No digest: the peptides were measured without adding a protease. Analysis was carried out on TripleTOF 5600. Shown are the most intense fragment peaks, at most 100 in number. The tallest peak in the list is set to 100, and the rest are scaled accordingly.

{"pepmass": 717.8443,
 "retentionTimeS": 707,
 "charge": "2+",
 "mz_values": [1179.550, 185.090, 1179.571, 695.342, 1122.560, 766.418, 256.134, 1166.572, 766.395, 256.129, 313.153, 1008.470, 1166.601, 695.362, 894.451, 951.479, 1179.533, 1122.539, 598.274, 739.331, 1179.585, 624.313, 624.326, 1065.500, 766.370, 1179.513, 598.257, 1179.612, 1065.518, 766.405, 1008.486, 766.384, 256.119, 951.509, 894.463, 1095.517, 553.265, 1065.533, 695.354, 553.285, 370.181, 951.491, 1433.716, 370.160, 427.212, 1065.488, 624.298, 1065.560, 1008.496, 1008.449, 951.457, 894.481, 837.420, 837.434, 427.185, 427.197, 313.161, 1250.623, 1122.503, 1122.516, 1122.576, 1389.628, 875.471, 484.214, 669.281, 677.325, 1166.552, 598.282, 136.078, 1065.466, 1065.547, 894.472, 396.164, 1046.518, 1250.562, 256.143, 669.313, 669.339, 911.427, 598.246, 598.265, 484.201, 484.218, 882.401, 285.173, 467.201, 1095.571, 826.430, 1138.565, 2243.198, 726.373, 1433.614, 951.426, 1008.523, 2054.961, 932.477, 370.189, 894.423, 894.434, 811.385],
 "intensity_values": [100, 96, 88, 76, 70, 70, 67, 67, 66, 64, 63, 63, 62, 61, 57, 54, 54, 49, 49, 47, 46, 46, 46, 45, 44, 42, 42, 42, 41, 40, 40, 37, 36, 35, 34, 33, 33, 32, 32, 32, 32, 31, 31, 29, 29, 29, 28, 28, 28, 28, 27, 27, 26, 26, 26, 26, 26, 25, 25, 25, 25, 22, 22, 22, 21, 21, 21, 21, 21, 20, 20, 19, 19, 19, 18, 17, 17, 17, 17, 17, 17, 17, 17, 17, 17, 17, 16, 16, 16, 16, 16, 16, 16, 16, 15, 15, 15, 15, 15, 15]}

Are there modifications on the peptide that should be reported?
Yes, report acetylation on the N-terminus.

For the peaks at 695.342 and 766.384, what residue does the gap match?
Observed 71.042, residue mass 71.037, matched to alanine (A).

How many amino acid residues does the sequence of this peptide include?
18 amino acid residues.

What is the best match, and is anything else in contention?
- (ac)-AAAGGGGGGAAAAGRAYS | confident

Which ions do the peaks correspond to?
imm. Y at 136.078; b_2 at 185.090; b_3 at 256.129; b_4 at 313.153; b_5 at 370.181; b_6 at 427.197; b_7 at 484.214; y_5 at 553.265; b_9 at 598.257; y_6 at 624.313; b_10 at 669.281; y_7-H2O at 677.325; y_7 at 695.342; y_8 at 766.384; b_12 at 811.385; y_9 at 837.420; b_13 at 882.401; y_10 at 894.451; y_11 at 951.457; y_12 at 1008.486; y_13 at 1065.500; b_15 at 1095.517; y_14 at 1122.539; a_16 at 1138.565; b_16 at 1166.572; y_15 at 1179.550; y_16 at 1250.562